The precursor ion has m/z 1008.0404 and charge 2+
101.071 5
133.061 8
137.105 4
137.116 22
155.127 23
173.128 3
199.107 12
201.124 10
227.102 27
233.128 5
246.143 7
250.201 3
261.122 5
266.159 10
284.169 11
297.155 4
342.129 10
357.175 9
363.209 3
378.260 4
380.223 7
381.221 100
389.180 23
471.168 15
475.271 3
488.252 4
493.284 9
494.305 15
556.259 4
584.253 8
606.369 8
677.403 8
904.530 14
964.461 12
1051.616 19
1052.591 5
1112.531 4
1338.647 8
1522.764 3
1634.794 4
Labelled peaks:
155.127: y1
284.169: y2
381.221: y3
494.305: y4
964.461: y8
1338.647: y12
1522.764: y14
250.201: b2
378.260: b3
493.284: b4
606.369: b5
677.403: b6
904.530: b9
1051.616: b10
137.116: y1-H2O
266.159: y2-H2O
363.209: y3-H2O
475.271: b4-H2O
199.107: PE-CO internal
227.102: PE internal
342.129: PED internal
357.175: LQD internal
471.168: PEDE internal
584.253: PEDEI internal
101.071: imm Q
Suggested sequence: K(+8)LQDLAGGIFPEDEIPEK(+8) (confident, 99%)
Modified residues: a heavy SILAC label on K1 and a heavy SILAC label on K18
Formula: C78[13C]12H143N17[15N]4O30
Monoisotopic mass: 2014.0594 Da
Precursor mass error: +3.4 ppm
Share of listed intensity explained: 79%
Bonds covered: 11 of 17
Protein: Ribosomal RNA processing protein 1 homolog A (RRP1, P56182)
Organism: Homo sapiens
Order not shown by the fragments: K1-L2, G7-I9, P11-E14

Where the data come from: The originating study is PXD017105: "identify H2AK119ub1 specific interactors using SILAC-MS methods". The sample was sourced from Homo sapiens. Experimental condition: strain: HEK293T; material: nuclear extract pull-down; extract: mononucleosome pull-down, in-gel digest; bait: H2AK119ub1 mononucleosome and unmodified H2A mononucleosome mixed. Protease used: trypsin. Data were collected with HCD fragmentation on Q Exactive.